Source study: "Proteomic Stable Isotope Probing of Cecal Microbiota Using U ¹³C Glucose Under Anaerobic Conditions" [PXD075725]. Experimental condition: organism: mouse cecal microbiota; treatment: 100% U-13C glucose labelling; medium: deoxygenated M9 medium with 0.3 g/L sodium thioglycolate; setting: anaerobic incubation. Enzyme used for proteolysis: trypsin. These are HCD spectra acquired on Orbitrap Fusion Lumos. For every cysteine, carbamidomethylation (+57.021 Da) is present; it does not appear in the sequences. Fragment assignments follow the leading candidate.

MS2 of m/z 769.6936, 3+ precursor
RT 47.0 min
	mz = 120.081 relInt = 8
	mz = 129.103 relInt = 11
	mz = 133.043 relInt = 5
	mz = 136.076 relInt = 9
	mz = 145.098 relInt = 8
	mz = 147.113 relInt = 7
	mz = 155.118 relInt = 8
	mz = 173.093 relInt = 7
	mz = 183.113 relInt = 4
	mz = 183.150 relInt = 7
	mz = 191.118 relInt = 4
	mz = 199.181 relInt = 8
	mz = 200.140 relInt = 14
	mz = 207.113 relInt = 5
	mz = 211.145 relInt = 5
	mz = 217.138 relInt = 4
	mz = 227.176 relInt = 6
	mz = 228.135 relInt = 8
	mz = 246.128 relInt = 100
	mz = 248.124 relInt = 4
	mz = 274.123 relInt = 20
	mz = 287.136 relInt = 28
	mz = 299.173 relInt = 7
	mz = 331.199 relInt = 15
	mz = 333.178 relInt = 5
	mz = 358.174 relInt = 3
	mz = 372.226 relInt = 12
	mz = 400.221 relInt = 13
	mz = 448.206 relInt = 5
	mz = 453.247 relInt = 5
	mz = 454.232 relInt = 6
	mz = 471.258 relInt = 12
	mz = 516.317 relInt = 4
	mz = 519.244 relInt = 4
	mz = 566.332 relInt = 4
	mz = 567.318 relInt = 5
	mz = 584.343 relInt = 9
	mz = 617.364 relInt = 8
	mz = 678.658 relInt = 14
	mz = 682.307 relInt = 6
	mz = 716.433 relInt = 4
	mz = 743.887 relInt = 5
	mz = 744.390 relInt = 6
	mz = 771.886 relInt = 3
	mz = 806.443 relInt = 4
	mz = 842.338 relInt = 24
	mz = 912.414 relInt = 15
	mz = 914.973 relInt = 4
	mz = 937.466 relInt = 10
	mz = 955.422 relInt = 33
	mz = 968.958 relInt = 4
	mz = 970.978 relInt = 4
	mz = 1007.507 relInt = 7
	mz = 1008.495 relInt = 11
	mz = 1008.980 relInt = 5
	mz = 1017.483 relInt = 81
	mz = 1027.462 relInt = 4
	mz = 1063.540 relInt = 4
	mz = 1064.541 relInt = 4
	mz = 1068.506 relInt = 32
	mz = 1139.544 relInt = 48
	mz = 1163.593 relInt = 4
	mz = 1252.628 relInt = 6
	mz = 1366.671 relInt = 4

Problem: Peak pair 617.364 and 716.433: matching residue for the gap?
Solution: Spacing 99.069 -> valine (V), residue mass 99.068.

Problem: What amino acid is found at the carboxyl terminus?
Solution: K, lysine.

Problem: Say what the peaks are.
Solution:
147.113 y1+
331.199 y3+
516.317 y5+
617.364 y6+
716.433 y7+
1007.507 y9+
1163.593 y11+
912.414 y17++
968.958 y18++
1017.483 y19++
678.658 y19+++
274.123 b2+
129.103 y1-H2O+
133.043 a1+
246.128 a2+

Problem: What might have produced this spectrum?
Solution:
1) CIPLSGEEEEGVCMVTGKPSK, 99%
Probable co-eluting peptide: TANIALICYADGEK/2 at m/z 769.88, with b2+ 173.093, b3+ 287.136, y3+ 333.178, b4+ 400.221, y4+ 448.206, b5+ 471.258, y5+ 519.244, b6+ 584.343, y6+ 682.307, y7+ 842.338, y8+ 955.422, y9+ 1068.506, y10+ 1139.544, y11+ 1252.628, y12+ 1366.671